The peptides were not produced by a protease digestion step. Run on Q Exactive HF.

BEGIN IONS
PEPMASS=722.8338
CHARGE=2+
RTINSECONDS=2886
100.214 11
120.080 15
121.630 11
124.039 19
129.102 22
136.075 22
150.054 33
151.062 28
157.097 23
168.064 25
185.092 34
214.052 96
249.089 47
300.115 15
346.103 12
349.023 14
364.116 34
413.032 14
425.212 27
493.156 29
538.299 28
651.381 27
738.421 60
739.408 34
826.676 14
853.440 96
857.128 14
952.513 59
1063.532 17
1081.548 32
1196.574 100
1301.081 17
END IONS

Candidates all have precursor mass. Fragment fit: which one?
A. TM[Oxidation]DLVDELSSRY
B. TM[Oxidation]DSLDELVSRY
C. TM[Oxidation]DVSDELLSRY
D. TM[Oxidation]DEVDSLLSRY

D - TM[Oxidation]DEVDSLLSRY. b and y ions that find a matching peak: 5 for A, 5 for B, 7 for C and 11 for D.

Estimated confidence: firm, 99%
Peak annotations:
136.075	imm(Y)
185.092	b2-CH4SO
249.089	b2
300.115	b3-CH4SO
346.103	b3-H2O
364.116	b3
425.212	y3
493.156	b4
538.299	y4
651.381	y5
738.421	y6
853.440	y7
952.513	y8
1063.532	y9-H2O
1081.548	y9
1196.574	y10